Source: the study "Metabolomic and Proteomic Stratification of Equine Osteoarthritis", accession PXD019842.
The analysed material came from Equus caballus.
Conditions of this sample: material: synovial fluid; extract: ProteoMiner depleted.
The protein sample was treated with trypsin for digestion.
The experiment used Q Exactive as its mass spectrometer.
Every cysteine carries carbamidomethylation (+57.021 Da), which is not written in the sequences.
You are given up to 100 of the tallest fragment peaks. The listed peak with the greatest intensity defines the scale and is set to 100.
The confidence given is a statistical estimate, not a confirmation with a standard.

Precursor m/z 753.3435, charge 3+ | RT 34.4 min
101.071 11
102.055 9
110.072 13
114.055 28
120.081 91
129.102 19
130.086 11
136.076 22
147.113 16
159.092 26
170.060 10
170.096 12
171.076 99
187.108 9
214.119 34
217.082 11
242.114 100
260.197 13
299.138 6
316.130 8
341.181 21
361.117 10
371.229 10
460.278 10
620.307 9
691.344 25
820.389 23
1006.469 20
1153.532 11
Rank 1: [Acetyl]-AGAVSGFSEEQFWEACAELK
Chance of being right: 99%
Modified residues: acetylation on the N-terminus; Molecular formula: C100H144N24O34S; Calculated mass: 2256.9997 Da; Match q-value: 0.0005; Order not shown by the fragments: S5-Q11, A17-E18
What each peak is: 101.071 = Imm-Q, 102.055 = Imm-E, 114.055 = b1, 120.081 = Imm-F, 129.102 = y1-H2O, 130.086 = y1-NH3, 147.113 = y1, 159.092 = Imm-W, 171.076 = b2, 187.108 = int. VS, 214.119 = a3, 217.082 = int. SE, 242.114 = b3, 260.197 = y2, 316.130 = int. WE, 341.181 = b4, 361.117 = int. EAC, 371.229 = y3-H2O, 460.278 = y4, 620.307 = y5, 691.344 = y6, 820.389 = y7, 1006.469 = y8, 1153.532 = y9